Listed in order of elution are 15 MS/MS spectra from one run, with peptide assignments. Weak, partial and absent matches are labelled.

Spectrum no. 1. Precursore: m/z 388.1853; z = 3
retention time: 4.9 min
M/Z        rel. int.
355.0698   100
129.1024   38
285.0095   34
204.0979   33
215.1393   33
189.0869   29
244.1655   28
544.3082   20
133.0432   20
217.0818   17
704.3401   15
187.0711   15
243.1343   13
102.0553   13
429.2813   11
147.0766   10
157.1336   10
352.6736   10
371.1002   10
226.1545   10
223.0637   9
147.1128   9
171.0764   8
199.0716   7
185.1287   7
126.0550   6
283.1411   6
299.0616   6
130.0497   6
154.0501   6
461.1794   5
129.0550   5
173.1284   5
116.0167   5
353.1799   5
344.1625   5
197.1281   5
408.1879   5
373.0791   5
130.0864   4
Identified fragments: 147.1128 -> y1+ +K, 244.1655 -> y2+ +P, 429.2813 -> y4+ +GK, 544.3082 -> y5+ +N[Deamidated], 704.3401 -> y6+ +C[Carbamidomethyl], 352.6736 -> y6++, 243.1343 -> b2+ +LE, 129.1024 -> y1-H2O+, 130.0864 -> y1-NH3+, 226.1545 -> y2-H2O+, 344.1625 -> y6-NH3++, 408.1879 -> y7-H2O++, 215.1393 -> a2+, 461.1794 -> internal C[Carbamidomethyl]N[Deamidated]GK, 102.0553 -> E immonium, 133.0432 -> C(cam) immonium
Possible sequences:
1. LESEC[Carbamidomethyl]N[Deamidated]GKPK, probability 0.99
Precursor mass error: +0.4 ppm
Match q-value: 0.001
Measured neutral mass: 1161.534 Da
Residues whose order the peaks leave open: L1-E2, S3-E4, G7-K8

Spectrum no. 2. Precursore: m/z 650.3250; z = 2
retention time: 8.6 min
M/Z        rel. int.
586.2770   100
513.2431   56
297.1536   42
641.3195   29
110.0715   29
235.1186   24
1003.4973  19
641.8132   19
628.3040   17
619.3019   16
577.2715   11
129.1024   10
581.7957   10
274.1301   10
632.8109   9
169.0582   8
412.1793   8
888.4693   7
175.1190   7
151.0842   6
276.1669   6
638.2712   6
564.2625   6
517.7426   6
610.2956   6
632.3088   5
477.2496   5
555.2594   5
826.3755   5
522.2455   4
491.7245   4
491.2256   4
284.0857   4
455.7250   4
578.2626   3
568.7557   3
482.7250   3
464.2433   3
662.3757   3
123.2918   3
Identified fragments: 412.1793 -> y3+ +D[Cation:Na]QK, 638.2712 -> y5+ +PE, 581.7957 -> y10++, 235.1186 -> b2+ +HP, 662.3757 -> b6+, 888.4693 -> b8+ +PE, 513.2431 -> b9++ +D[Cation:Na], 577.2715 -> b10++ +Q, 129.1024 -> y1-H2O+, 568.7557 -> b10-NH3++, 641.3195 -> parent-H2O++, 641.8132 -> parent-NH3++, 110.0715 -> H immonium
Possible sequences:
1. HPTGLRPEDQK with a sodium ion in place of a proton (+21.982 Da); the site is not settled, probability 0.90
Measured neutral mass: 1298.635 Da

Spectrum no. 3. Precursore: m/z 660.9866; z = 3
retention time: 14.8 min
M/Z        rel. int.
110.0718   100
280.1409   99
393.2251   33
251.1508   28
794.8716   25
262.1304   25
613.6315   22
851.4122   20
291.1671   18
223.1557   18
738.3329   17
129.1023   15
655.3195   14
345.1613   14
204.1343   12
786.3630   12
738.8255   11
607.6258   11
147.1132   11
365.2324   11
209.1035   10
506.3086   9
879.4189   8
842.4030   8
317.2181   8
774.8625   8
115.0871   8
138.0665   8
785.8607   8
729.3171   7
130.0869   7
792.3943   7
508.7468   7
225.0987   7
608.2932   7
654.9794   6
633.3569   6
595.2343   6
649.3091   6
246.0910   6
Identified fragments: no ion series assigned
Possible sequences: unidentified
Measured neutral mass: 1979.938 Da

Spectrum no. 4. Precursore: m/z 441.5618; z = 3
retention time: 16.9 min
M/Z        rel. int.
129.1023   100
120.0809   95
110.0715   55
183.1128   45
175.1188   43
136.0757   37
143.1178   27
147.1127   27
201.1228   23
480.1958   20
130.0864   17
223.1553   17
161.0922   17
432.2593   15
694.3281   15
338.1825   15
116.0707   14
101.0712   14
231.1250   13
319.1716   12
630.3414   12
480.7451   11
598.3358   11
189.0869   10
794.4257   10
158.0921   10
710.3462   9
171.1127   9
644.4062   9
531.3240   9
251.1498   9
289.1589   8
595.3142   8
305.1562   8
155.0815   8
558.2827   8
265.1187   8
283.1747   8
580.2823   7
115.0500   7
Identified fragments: 175.1188 -> y1+ +R, 432.2593 -> y3+ +KE, 531.3240 -> y4+ +V, 644.4062 -> y5+ +L, 189.0869 -> b2+ +TS, 158.0921 -> y1-NH3+, 558.2827 -> y9-NH3++, 161.0922 -> a2+, 101.0712 -> Q immonium
Possible sequences:
1. TSQNMDLVKER with an M+2 precursor, probability 0.98
Measured neutral mass: 1321.664 Da (M+2 peak)
Residues whose order the peaks leave open: T1-S2, Q3-D6, K9-E10

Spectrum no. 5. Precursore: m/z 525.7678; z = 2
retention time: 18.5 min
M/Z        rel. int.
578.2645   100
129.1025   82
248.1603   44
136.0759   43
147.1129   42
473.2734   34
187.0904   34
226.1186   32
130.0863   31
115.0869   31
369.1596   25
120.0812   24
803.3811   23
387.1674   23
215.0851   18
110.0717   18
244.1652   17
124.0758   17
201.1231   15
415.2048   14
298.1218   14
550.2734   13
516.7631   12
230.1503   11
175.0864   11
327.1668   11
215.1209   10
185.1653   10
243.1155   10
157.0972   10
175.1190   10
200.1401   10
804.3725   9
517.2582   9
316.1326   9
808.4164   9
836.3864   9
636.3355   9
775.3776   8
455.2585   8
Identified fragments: no ion series assigned
Possible sequences: not identified
Measured neutral mass: 1049.521 Da

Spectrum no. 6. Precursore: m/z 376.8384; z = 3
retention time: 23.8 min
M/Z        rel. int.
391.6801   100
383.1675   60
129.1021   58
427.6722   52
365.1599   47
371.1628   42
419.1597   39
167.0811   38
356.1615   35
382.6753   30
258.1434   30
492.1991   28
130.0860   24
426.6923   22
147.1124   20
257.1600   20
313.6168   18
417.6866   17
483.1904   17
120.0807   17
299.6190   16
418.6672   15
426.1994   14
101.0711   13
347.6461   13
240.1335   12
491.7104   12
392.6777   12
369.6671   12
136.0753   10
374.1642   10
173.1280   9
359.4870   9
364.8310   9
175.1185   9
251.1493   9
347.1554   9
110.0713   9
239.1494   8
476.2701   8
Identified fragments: 147.1124 -> y1+ +K, 129.1021 -> y1-H2O+, 130.0860 -> y1-NH3+, 257.1600 -> y2-H2O+, 258.1434 -> y2-NH3+, 426.1994 -> y7-H2O++, 426.6923 -> y7-NH3++, 101.0711 -> a1+, 371.1628 -> parent-NH3+++
Possible sequences:
1. QMSIQLDQK and a calcium ion in place of two protons (+37.947 Da), position not fixed by the fragments, probability 0.30
2. another sequence or form, probability 0.70
Measured neutral mass: 1127.493 Da

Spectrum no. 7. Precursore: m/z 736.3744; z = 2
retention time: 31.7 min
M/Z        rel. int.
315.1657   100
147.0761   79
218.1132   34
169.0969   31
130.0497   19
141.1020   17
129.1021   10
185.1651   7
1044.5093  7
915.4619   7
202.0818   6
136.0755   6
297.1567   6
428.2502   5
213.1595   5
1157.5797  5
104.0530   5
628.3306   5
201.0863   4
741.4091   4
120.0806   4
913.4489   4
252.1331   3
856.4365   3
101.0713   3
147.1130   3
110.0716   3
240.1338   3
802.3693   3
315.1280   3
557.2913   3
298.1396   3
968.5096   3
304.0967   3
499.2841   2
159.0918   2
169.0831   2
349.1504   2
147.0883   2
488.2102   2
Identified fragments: 147.0761 -> y1+ +Q, 218.1132 -> y2+ +A, 315.1657 -> y3+ +P, 915.4619 -> y9+, 428.2502 -> b4+, 557.2913 -> b5+ +E, 628.3306 -> b6+ +A, 741.4091 -> b7+ +I, 856.4365 -> b8+ +D, 913.4489 -> b9+ +G, 1044.5093 -> b10+ +M, 1157.5797 -> b11+ +I, 130.0497 -> y1-NH3+, 201.0863 -> y2-NH3+, 297.1567 -> y3-H2O+, 298.1396 -> y3-NH3+, 141.1020 -> internal PA-CO, 169.0969 -> internal PA, 304.0967 -> internal DGM, 101.0713 -> Q immonium, 104.0530 -> M immonium
Possible sequences:
1. LEKGEAIDGMIPAQ, probability 0.99
Precursor mass error: -3.1 ppm
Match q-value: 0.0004
Measured neutral mass: 1470.734 Da
Residues whose order the peaks leave open: L1-G4

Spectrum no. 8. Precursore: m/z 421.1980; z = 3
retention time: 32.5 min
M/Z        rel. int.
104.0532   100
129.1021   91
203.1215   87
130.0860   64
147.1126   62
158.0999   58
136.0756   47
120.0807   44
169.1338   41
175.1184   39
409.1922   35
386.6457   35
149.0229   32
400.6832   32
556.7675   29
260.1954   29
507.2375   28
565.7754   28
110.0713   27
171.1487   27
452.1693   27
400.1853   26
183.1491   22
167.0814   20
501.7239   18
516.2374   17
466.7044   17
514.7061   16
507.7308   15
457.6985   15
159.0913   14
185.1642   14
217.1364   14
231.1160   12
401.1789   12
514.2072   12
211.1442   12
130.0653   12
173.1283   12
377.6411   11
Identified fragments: 147.1126 -> y1+ +K, 260.1954 -> y2+ +I, 409.1922 -> y7++, 466.7044 -> y8++ +D, 516.2374 -> y9++ +V, 565.7754 -> y10++ +V, 231.1160 -> b2+ +MV, 129.1021 -> y1-H2O+, 130.0860 -> y1-NH3+, 400.1853 -> y7-H2O++, 400.6832 -> y7-NH3++, 457.6985 -> y8-H2O++, 507.2375 -> y9-H2O++, 507.7308 -> y9-NH3++, 556.7675 -> y10-H2O++, 203.1215 -> a2+, 104.0532 -> M immonium, 136.0756 -> Y immonium
Possible sequences:
1. MVVDGAYEVIK and a calcium ion in place of two protons (+37.947 Da), position not fixed by the fragments, probability 0.90
Measured neutral mass: 1260.572 Da

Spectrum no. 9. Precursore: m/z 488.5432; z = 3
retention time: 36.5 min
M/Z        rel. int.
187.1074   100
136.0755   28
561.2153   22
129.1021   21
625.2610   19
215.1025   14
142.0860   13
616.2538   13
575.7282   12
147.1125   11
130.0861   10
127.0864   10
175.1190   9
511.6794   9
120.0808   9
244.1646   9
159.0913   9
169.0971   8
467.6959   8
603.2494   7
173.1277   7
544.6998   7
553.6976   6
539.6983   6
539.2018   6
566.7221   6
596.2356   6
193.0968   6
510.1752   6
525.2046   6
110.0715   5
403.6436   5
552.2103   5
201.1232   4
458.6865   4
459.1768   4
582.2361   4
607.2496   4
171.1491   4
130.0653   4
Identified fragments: 147.1125 -> y1+ +K, 525.2046 -> y9++, 575.7282 -> y10++ +T, 625.2610 -> y11++ +V, 215.1025 -> b2+ +DV, 129.1021 -> y1-H2O+, 130.0861 -> y1-NH3+, 566.7221 -> y10-H2O++, 616.2538 -> y11-H2O++, 187.1074 -> a2+, 173.1277 -> internal VT-CO, 201.1232 -> internal VT, 120.0808 -> F immonium
Possible sequences:
1. DVVTDNFLC[Carbamidomethyl]TGGK with a calcium ion in place of two protons (+37.947 Da); the site is not settled, probability 0.40
2. another sequence or form, probability 0.60
Measured neutral mass: 1462.608 Da

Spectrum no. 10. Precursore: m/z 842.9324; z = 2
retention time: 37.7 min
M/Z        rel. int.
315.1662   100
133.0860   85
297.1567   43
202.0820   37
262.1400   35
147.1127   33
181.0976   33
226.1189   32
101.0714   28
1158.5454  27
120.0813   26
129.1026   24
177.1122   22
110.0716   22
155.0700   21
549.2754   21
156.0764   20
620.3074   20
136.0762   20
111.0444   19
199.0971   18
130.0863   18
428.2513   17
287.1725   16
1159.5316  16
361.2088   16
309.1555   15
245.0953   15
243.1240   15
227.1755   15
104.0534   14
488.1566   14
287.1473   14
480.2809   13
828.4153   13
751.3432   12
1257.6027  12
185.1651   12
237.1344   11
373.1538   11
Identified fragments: 147.1127 -> y1+ +K, 480.2809 -> y4+ +GYL, 828.4153 -> y7+ +ANY, 1158.5454 -> y11+, 1257.6027 -> y12+ +V, 202.0820 -> b2+ +NS, 315.1662 -> b3+ +L, 428.2513 -> b4+ +L, 129.1026 -> y1-H2O+, 130.0863 -> y1-NH3+, 620.3074 -> y12-H2O++, 297.1567 -> b3-H2O+, 287.1725 -> a3+, 136.0762 -> Y immonium
Possible sequences:
1. NSLLVASGN[Deamidated]ANYGYLK, probability 0.80
2. NSLLVASGNAN[Deamidated]YGYLK, probability 0.05
3. another sequence or form, probability 0.15
The peaks do not settle the modification site.
Measured neutral mass: 1683.850 Da

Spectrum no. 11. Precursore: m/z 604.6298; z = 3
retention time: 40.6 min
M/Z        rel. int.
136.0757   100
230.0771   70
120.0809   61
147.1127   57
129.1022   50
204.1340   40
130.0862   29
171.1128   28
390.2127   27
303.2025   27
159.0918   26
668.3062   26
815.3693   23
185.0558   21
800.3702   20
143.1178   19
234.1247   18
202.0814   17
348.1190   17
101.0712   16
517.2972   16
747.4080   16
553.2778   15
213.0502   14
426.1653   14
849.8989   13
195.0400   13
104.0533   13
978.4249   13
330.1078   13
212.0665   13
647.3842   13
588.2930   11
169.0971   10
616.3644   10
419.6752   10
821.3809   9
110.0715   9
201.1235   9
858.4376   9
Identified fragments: 147.1127 -> y1+ +K, 303.2025 -> y3+ +GV, 517.2972 -> y5+ +VD, 616.3644 -> y6+ +V, 747.4080 -> y7+ +M, 849.8989 -> y16++, 171.1128 -> b2+ +LG, 129.1022 -> y1-H2O+, 130.0862 -> y1-NH3+, 858.4376 -> y8-NH3+, 143.1178 -> a2+, 101.0712 -> Q immonium, 104.0533 -> M immonium
Possible sequences:
1. LGSSEVDQVQMVVDGVK + a sodium ion in place of a proton (+21.982 Da) (site open), probability 0.40
2. another sequence or form, probability 0.60
Measured neutral mass: 1810.868 Da

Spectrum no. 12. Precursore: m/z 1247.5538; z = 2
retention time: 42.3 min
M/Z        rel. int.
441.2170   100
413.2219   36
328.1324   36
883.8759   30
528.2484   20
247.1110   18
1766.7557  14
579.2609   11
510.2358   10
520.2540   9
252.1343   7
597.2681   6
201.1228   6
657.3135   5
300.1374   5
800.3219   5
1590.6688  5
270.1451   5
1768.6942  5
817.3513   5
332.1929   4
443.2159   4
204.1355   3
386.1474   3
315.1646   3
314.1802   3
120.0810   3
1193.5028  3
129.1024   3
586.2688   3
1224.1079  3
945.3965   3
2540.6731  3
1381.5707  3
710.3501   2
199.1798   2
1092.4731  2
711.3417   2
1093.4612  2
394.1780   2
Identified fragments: 204.1355 -> y2+ +GK, 332.1929 -> y3+ +Q, 520.2540 -> y5+ +GM, 657.3135 -> y6+ +H, 817.3513 -> y7+ +C[Carbamidomethyl], 945.3965 -> y8+ +Q, 1092.4731 -> y9+ +F, 1766.7557 -> y16+, 883.8759 -> y16++, 328.1324 -> b3+ +C[Pyro-carbamidomethyl]AL, 441.2170 -> b4+ +I, 528.2484 -> b5+ +S, 129.1024 -> y1-H2O+, 314.1802 -> y3-H2O+, 315.1646 -> y3-NH3+, 800.3219 -> y7-NH3+, 510.2358 -> b5-H2O+, 597.2681 -> b6-H2O+, 710.3501 -> b7-H2O+, 300.1374 -> a3+, 413.2219 -> a4+, 201.1228 -> internal IS, 386.1474 -> internal PAGC[Carbamidomethyl], 120.0810 -> F immonium
Possible sequences:
1. C[Pyro-carbamidomethyl]ALISSIPAGC[Carbamidomethyl]STTFQC[Carbamidomethyl]HGMQGK, probability 0.70
2. another sequence or form, probability 0.30
Measured neutral mass: 2493.093 Da

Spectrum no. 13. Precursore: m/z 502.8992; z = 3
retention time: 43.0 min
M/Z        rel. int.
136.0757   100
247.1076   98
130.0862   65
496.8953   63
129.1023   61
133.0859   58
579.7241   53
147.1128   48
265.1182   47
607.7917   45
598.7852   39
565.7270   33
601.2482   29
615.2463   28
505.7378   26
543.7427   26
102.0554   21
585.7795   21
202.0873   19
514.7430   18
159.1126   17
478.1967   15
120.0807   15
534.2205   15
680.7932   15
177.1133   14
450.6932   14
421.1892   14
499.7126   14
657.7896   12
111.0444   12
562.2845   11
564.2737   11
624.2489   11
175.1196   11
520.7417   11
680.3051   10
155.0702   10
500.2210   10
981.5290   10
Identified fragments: 147.1128 -> y1+ +K, 514.7430 -> y9++, 564.2737 -> y10++ +V, 607.7917 -> y11++ +S, 129.1023 -> y1-H2O+, 130.0862 -> y1-NH3+, 505.7378 -> y9-H2O++, 598.7852 -> y11-H2O++, 680.3051 -> y12-H2O++, 102.0554 -> a1+, 265.1182 -> a2+, 496.8953 -> parent-H2O+++, 136.0757 -> Y immonium
Possible sequences:
1. EYSVGTVLEC[Carbamidomethyl]AIK plus a calcium ion in place of two protons (+37.947 Da), site not determined, probability 0.40
2. another sequence or form, probability 0.60
Measured neutral mass: 1505.676 Da

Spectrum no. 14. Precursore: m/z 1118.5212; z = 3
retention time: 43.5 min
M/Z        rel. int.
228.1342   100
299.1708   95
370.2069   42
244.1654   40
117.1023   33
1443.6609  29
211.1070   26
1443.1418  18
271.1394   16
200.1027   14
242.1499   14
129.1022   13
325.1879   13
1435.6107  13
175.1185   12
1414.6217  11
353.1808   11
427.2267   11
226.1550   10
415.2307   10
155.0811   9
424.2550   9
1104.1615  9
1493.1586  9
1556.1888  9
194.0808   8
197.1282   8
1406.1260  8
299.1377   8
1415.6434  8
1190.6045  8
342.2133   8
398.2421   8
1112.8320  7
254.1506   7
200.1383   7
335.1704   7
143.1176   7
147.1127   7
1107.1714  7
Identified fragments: 147.1127 -> y1+ +K, 244.1654 -> y2+ +P, 415.2307 -> y4+ +GN, 1190.6045 -> y10+, 1414.6217 -> y26++, 1443.1418 -> y27++ +G, 228.1342 -> b2+ +VQ, 299.1708 -> b3+ +A, 370.2069 -> b4+ +A, 1406.1260 -> b27++, 129.1022 -> y1-H2O+, 226.1550 -> y2-H2O+, 211.1070 -> b2-NH3+, 353.1808 -> b4-NH3+, 200.1383 -> a2+, 342.2133 -> a4+, 155.0811 -> internal GP, 200.1027 -> internal QA, 242.1499 -> internal LQ, 254.1506 -> internal VGP, 271.1394 -> internal QAA, 325.1879 -> internal AVGP
Possible sequences:
1. VQAAVGPMTESLGEGQGQAAKDYIEELQGNPK, carrying a calcium ion in place of two protons (+37.947 Da) at an undetermined site, probability 0.40
2. another sequence or form, probability 0.60
Measured neutral mass: 3352.542 Da

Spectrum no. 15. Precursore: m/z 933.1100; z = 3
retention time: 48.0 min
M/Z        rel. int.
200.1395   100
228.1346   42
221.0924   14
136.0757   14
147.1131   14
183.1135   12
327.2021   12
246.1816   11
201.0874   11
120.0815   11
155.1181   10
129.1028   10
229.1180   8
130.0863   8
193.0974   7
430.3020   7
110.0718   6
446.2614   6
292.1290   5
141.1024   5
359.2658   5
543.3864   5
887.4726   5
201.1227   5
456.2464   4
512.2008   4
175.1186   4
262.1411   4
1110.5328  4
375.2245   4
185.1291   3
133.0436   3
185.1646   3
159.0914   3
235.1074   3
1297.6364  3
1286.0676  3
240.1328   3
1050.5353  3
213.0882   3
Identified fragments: 147.1131 -> y1+ +K, 246.1816 -> y2+ +V, 359.2658 -> y3+ +L, 430.3020 -> y4+ +A, 543.3864 -> y5+ +I, 228.1346 -> b2+ +NI, 327.2021 -> b3+ +V, 456.2464 -> b4+ +E, 129.1028 -> y1-H2O+, 130.0863 -> y1-NH3+, 200.1395 -> a2+, 185.1291 -> internal IA, 201.1227 -> internal VE-CO, 213.0882 -> internal PD, 229.1180 -> internal VE, 235.1074 -> internal FS, 110.0718 -> H immonium, 120.0815 -> F immonium, 133.0436 -> C(cam) immonium, 136.0757 -> Y immonium
Possible sequences:
1. NIVEVFSHPDFC[Carbamidomethyl]TSNYDNDIALVK, probability 0.90
Precursor mass error: +0.6 ppm
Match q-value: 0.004
Measured neutral mass: 2796.308 Da
Residues whose order the peaks leave open: N1-I2, V5-D19

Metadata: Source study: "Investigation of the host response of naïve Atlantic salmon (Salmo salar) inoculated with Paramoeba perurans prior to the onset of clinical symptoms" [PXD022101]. Species sampled: Salmo salar. For digestion, trypsin was used. Mass spectrometer Q Exactive, fragmentation HCD.